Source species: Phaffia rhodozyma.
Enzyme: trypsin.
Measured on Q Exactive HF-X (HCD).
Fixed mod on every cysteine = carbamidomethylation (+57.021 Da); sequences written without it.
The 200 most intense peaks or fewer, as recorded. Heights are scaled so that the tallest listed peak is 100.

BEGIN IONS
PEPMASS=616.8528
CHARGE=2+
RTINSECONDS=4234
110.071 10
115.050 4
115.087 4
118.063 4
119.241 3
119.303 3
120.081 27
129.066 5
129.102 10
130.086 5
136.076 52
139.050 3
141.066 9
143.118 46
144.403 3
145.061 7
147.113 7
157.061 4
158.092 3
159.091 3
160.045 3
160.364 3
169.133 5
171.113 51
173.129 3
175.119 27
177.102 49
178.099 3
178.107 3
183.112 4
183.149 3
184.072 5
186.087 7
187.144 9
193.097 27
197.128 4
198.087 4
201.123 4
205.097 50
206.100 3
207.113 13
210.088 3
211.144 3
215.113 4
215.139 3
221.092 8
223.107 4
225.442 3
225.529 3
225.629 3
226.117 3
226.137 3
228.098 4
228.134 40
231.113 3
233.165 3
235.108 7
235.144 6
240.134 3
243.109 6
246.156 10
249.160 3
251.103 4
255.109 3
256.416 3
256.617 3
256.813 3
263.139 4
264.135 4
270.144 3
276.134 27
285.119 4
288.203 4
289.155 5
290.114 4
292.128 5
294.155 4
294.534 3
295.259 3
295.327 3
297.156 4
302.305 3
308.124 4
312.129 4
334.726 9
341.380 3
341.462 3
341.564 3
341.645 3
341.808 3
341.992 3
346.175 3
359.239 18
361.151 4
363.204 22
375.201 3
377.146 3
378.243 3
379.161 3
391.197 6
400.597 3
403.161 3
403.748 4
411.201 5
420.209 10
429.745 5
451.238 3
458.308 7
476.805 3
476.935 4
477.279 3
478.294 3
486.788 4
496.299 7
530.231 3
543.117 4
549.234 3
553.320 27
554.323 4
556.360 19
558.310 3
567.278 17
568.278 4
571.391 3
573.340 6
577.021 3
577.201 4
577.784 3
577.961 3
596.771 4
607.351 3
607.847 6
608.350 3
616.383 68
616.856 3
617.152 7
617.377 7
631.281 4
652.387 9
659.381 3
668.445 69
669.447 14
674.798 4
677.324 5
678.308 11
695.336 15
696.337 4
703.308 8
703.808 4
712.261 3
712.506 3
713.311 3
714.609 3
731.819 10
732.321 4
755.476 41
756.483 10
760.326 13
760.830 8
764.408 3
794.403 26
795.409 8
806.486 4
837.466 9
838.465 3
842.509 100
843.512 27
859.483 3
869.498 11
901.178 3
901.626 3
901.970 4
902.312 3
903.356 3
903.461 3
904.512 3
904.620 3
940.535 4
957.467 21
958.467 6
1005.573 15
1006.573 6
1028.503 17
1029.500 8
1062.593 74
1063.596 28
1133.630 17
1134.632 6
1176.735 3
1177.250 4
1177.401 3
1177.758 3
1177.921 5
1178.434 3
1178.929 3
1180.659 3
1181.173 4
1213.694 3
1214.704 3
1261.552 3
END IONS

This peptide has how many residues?
Peptide length = 12 residues.

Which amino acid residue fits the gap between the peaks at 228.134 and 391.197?
Gap of 163.063 observed, consistent with residue mass 163.063 for tyrosine (Y).

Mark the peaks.
175.12 (y1 +R), 288.20 (y2 +L), 359.24 (y3 +A), 458.31 (y4 +V), 571.39 (y5 +I), 668.45 (y6 +P), 334.73 (y6^2+), 755.48 (y7 +S), 378.24 (y7^2+), 842.51 (y8 +S), 1005.57 (y9 +Y), 1062.59 (y10 +G), 1133.63 (y11 +A), 171.11 (b2 +VA), 228.13 (b3 +G), 391.20 (b4 +Y), 158.09 (y1-NH3), 558.31 (y11-H2O^2+), 143.12 (a2), 363.20 (a4), 607.85 (prec-H2O^2+), 616.86 (prec^2+), 129.07 (internal AG), 183.15 (internal PI-CO), 193.10 (internal GY-CO), 211.14 (internal PI), 221.09 (internal GY), 223.11 (internal YS-CO), 251.10 (internal YS), 290.11 (internal GYS-H2O), 292.13 (internal AGY), 308.12 (internal GYS), 379.16 (internal AGYS), 136.08 (imm Y), 608.35 (prec-H2O^2+ iso1), 669.45 (y6 iso1), 756.48 (y7 iso1), 843.51 (y8 iso1), 1006.57 (y9 iso1), 1063.60 (y10 iso1), 1134.63 (y11 iso1)

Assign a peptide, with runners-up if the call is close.
VAGYSSPIVALR, 99%
Probably mixed in: GFAYVQFGSEK (2+), giving 147.11 (y1), 205.10 (b2), 276.13 (b3), 420.21 (y4), 567.28 (y5), 695.34 (y6), 794.40 (y7), 957.47 (y8), 1028.50 (y9)